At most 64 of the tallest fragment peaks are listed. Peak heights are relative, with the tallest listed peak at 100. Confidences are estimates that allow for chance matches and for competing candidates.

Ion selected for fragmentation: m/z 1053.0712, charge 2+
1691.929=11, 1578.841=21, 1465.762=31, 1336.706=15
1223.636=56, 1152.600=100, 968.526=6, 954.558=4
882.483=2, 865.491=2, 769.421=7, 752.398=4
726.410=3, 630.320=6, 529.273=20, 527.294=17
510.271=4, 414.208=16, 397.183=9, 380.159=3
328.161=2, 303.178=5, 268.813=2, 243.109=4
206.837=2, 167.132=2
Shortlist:
* NQK(carb)LIEIAPSPQLTPEQR, fairly high
PTMs: carbamylation on K3
Chemical formula: C91H153N27O30
Monoisotopic mass: 2104.1277 Da
Mass error: +0.1 ppm
Matched intensity: 88%
Measured neutral mass: 2104.128 Da
What each peak is:
1691.929=11 "y15", 1578.841=21 "y14", 1465.762=31 "y13", 1336.706=15 "none"
1223.636=56 "y11", 1152.600=100 "y10", 968.526=6 "none", 954.558=4 "none"
882.483=2 "none", 865.491=2 "none", 769.421=7 "b6", 752.398=4 "b6-NH3"
726.410=3 "none", 630.320=6 "y5", 529.273=20 "y4", 527.294=17 "b4"
510.271=4 "b4-NH3", 414.208=16 "b3", 397.183=9 "b3-NH3", 380.159=3 "none"
328.161=2 "none", 303.178=5 "y2", 268.813=2 "none", 243.109=4 "b2"
206.837=2 "none", 167.132=2 "none"

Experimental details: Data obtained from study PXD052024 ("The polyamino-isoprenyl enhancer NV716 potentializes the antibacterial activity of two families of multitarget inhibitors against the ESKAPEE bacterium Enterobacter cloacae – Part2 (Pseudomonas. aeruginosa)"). Sample from Pseudomonas aeruginosa BWHPSA046. Lysate (1 mg/mL) incubated with CyC32yne 200 µM or DMSO overnight; click reaction with desthiobiotin-PEG3-azide; acetone precipitation; streptavidin enrichment; in-gel trypsin digestion; nanoLC-MS/MS on Q Exactive Plus (HCD). Experimental condition: strain: PAO1; material: total cell lysate; extract: streptavidin enrichment of desthiobiotin-clicked proteins. Peptides were generated by digestion with trypsin. Instrument | Q Exactive Plus. The peak lists were processed by MaxQuant, which moves fragments of known charge to their 1+ m/z.